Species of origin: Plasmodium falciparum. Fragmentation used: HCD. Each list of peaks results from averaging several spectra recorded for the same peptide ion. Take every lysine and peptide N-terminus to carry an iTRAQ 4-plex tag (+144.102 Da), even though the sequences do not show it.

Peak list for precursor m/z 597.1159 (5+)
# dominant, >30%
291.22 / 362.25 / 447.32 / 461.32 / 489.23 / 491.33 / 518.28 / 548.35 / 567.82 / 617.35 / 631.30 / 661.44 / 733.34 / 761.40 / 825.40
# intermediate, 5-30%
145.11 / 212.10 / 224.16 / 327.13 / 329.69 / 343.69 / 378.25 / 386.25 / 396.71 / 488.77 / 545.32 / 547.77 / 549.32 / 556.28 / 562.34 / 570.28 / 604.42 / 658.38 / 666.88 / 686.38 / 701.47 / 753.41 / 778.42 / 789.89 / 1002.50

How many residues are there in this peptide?
Residues: 24.

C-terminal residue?
Arginine, i.e. R.

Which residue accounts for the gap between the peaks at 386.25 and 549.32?
That is a gap of 163.07, so it matches tyrosine (Y) (residue mass 163.06).

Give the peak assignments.
145.11 = whole tag | 212.10 = int(PN) | 224.16 = y2²⁺ | 327.13 = int(PND) | 343.69 = b4²⁺ | 386.25 = b2 | 447.32 = y2 | 489.23 = b11³⁺ | 518.28 = y8²⁺ | 545.32 = y3-NH3 | 549.32 = b3 | 562.34 = y3 | 567.82 = y9²⁺ | 570.28 = b8²⁺ | 617.35 = y10²⁺ | 658.38 = a4 | 666.88 = y11²⁺ | 686.38 = b4 | 733.34 = b11²⁺ | 778.42 = y5 | 789.89 = b12²⁺ | 825.40 = b13²⁺ | 1002.50 = b7

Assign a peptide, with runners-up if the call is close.
#1 LQYHMANHPNDIAVVVGSITDDKR - high, 99%